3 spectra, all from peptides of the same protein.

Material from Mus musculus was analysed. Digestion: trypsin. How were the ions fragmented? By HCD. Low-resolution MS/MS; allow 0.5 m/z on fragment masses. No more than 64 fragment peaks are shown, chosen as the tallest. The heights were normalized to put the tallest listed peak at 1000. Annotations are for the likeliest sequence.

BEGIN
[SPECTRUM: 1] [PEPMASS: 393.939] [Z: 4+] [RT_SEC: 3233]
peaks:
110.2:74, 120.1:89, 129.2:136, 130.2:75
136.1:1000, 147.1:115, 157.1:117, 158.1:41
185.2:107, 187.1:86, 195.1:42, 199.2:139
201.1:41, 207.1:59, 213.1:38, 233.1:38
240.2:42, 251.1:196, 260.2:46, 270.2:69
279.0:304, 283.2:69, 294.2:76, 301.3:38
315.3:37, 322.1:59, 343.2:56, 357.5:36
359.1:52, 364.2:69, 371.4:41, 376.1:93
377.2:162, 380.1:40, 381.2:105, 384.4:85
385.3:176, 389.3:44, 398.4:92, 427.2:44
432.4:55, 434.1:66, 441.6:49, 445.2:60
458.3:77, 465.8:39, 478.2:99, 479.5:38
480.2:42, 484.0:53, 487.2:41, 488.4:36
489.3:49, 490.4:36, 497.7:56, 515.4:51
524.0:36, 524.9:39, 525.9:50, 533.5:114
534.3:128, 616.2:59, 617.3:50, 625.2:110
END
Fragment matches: [(147.1, "y1 +K"), (381.2, "y3 +SF"), (343.2, "b3 +KDV"), (129.2, "y1-H2O"), (398.4, "b7^2+ or b10^3+"), (110.2, "H immonium"), (120.1, "F immonium"), (136.1, "Y immonium")]
Proposed sequence: KDVDEAHYAYSFK
Estimated probability: 99%

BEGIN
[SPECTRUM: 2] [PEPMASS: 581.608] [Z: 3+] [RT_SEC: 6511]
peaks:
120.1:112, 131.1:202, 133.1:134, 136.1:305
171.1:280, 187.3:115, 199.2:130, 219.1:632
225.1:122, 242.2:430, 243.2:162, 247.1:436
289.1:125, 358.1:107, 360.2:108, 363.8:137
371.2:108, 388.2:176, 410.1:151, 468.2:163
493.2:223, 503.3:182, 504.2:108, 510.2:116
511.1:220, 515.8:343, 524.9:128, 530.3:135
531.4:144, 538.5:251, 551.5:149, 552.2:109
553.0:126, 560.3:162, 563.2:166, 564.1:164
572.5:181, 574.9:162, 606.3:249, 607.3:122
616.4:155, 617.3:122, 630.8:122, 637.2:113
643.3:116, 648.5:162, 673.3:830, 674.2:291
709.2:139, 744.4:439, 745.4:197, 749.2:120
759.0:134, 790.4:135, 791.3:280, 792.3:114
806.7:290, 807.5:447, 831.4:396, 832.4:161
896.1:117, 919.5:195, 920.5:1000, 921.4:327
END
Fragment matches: [(388.2, "y4"), (503.3, "y5 +D"), (616.4, "y6 +L"), (673.3, "y7 +G"), (744.4, "y8 +A"), (831.4, "y9 +S"), (560.3, "y11^2+ +C(cam)Q"), (247.1, "b2 +DM"), (410.1, "b3 +Y"), (511.1, "b4 +T"), (371.2, "y4-NH3"), (493.2, "b4-H2O"), (606.3, "b5-H2O"), (219.1, "a2"), (136.1, "Y immonium"), (607.3, "b5-H2O 13C"), (674.2, "y7 13C"), (745.4, "y8 13C"), (832.4, "y9 13C")]
Proposed sequence: DMYTIC(cam)QSAGLDGLAK
Estimated probability: 99%

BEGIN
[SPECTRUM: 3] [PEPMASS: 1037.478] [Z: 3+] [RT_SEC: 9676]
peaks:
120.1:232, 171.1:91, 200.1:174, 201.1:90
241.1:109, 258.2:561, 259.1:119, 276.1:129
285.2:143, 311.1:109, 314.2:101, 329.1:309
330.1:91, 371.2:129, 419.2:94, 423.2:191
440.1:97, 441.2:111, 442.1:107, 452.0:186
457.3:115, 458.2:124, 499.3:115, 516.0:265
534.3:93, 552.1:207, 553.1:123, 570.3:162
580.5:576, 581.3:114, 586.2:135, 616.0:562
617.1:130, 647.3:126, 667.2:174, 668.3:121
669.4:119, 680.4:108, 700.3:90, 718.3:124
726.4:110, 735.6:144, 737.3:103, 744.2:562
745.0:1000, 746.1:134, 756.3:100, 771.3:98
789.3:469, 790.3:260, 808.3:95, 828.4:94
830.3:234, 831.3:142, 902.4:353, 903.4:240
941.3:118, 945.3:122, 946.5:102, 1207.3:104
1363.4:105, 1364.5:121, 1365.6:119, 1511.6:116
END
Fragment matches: [(276.1, "y2 +EK"), (423.2, "y3 +F"), (552.1, "y4 +E"), (667.2, "y5 +D"), (830.3, "y6 +Y"), (945.3, "y7 +D"), (1207.3, "y9 +DF"), (1363.4, "y11 +GV"), (941.3, "y15^2+"), (647.3, "b6"), (718.3, "b7 +A"), (789.3, "b8 +A"), (902.4, "b9 +L"), (580.5, "b11^2+ +QE"), (616.0, "b12^2+ +A"), (744.2, "b14^2+ +QE"), (700.3, "b7-H2O"), (771.3, "b8-H2O"), (120.1, "F immonium"), (790.3, "b8 13C"), (831.3, "y6 13C"), (903.4, "b9 13C")]
Proposed sequence: LPGYTDAALQEAQEIFGVDFDYDEFEK
Estimated probability: 99%

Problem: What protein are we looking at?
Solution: Transcription elongation factor SPT6 (Supt6h, Q62383).